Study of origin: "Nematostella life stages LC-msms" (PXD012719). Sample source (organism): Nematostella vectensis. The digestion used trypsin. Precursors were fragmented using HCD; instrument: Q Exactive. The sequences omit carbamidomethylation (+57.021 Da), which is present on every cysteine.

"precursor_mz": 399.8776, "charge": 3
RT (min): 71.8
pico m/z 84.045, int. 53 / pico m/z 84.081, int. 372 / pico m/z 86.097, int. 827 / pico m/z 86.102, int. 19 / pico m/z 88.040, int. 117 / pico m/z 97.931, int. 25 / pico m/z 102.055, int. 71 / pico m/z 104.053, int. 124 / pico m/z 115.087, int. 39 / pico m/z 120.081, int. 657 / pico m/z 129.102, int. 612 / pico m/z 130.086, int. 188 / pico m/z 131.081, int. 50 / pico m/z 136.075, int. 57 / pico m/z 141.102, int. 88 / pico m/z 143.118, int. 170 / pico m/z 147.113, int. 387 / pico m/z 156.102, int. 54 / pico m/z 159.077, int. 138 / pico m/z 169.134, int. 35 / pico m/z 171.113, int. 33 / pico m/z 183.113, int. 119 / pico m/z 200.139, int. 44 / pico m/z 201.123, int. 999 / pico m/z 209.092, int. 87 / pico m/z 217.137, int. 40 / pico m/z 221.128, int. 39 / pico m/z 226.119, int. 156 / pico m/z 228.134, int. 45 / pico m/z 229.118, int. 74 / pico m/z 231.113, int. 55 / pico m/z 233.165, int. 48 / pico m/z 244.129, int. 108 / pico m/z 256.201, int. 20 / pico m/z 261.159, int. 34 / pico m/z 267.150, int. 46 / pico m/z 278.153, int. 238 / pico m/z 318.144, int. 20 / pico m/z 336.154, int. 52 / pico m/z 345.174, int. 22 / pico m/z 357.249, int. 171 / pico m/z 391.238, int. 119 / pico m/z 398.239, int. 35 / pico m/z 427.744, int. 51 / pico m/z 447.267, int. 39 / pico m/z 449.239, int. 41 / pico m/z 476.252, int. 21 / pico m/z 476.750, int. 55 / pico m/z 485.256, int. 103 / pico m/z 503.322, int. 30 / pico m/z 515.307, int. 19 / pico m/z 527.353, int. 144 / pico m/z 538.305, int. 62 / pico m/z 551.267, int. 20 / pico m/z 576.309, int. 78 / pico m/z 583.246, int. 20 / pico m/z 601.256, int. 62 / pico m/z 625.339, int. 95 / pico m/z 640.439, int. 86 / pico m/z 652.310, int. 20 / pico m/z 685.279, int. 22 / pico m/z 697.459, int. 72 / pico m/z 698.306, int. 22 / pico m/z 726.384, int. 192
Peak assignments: 147.113 = y1 +K, 278.153 = y2 +M, 391.238 = y3 +L, 538.305 = y4 +F, 625.339 = y5 +S, 726.384 = y6 +T, 427.744 = y7 2+ +K, 485.256 = y8 2+ +D, 229.118 = b2 +DL, 129.102 = y1-H2O, 130.086 = y1-NH3, 476.252 = y8-H2O 2+, 88.040 = a1, 201.123 = a2, 233.165 = internal FL-CO, 244.129 = internal DK, 261.159 = internal FL, 318.144 = internal TSF-H2O, 336.154 = internal TSF, 345.174 = internal DKT, 449.239 = internal TSFL, 84.081 = imm. K-NH3, 86.097 = imm. L/I, 104.053 = imm. M, 120.081 = imm. F
Best match: DLDKTSFLMK - confident, 99%
Calculated mass: 1196.6111 Da; Mass error: -0.1 ppm; Share of listed intensity explained: 70%; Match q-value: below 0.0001